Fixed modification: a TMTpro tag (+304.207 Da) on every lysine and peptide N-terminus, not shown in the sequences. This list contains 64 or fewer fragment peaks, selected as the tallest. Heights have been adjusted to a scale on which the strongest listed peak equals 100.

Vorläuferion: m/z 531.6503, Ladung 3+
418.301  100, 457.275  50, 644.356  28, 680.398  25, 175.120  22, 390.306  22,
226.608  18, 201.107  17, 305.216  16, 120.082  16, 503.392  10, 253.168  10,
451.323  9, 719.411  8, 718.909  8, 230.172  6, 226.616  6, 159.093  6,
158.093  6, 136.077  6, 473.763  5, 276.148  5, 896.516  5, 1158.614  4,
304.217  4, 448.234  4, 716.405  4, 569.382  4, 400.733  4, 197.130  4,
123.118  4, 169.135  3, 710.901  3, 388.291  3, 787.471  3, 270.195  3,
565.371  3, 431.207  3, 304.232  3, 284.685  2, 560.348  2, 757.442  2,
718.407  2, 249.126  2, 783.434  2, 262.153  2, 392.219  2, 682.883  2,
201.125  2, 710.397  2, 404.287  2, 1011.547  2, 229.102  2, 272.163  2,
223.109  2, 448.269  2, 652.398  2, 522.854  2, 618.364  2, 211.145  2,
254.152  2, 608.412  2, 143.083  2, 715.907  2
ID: LFDIRPVWSR 0.99
Modifications: only the fixed ones | Error: +8.2 ppm | Backbone bonds with an ion: 8 of 9 | Protein match: General transcription factor 3C polypeptide 5 (Gtf3c5, Q8R2T8) | Protein positions: 257-266 | Precursor neutral mass: 1591.929 Da | Residues whose order the peaks leave open: P6-V7
Peak labels: {"b1": 418.301, "y7 2+": 457.275, "y5": 644.356, "b3": 680.398, "y1": 175.120, "a1": 390.306, "intact tag": 305.216, "immonium F": 120.082, "immonium W": 159.093, "y1-NH3": 158.093, "y7-NH3": 896.516, "y9-NH3": 1158.614, "y3": 448.234, "y6 2+": 400.733, "int(PV)": 197.130, "int(PV-CO)": 169.135, "int(IR)": 270.195, "b2": 565.371, "y3-NH3": 431.207, "y6-NH3": 783.434, "y2": 262.153, "y6-NH3 2+": 392.219, "y8-NH3": 1011.547, "y7-H2O 2+": 448.269, "a3": 652.398}

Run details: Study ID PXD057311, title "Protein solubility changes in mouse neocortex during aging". The sample originates from Mus musculus. Recorded for this sample: run type: fraction series; material: neocortex; fraction: basic pH fraction 54. The proteins underwent trypsin digestion. Precursors were fragmented using HCD; instrument: Orbitrap Exploris 480.